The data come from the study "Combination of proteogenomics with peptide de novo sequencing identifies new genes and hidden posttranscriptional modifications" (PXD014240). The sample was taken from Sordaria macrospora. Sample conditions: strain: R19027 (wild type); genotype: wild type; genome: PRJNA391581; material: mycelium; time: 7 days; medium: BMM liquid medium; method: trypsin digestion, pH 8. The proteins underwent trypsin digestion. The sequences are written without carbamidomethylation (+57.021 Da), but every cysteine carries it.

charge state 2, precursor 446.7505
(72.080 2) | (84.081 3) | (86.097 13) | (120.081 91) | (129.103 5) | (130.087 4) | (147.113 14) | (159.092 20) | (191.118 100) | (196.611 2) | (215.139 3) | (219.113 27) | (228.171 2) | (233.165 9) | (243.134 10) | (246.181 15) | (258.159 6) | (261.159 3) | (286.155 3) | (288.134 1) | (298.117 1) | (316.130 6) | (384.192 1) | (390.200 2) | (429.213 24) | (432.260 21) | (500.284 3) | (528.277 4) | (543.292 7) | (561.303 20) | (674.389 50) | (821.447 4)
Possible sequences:
* AFLEWVK	almost certain, 99%
Molecular formula: C45H65N9O10; Theoretical neutral mass: 891.4854 Da; Error: +1.1 ppm; Explained intensity: 98%; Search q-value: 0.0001; Source protein: Indoleamine 2,3-dioxygenase (SMACR_08377, A0A8S8ZL20); Neutral mass: 891.486 Da
Interpreted peaks:
mz,ion
147.11,y1
246.18,y2
432.26,y3
561.30,y4
674.39,y5
219.11,b2
129.10,y1-H2O
130.09,y1-NH3
228.17,y2-H2O
543.29,y4-H2O
191.12,a2
215.14,LE-CO internal
233.17,FL-CO internal
243.13,LE internal
258.16,WV-CO internal
261.16,FL internal
286.16,WV internal
288.13,EW-CO internal
298.12,EW-H2O internal
316.13,EW internal
390.20,FLE internal
429.21,LEW internal
528.28,LEWV internal
72.08,imm V
84.08,imm K-NH3
86.10,imm L/I
120.08,imm F
159.09,imm W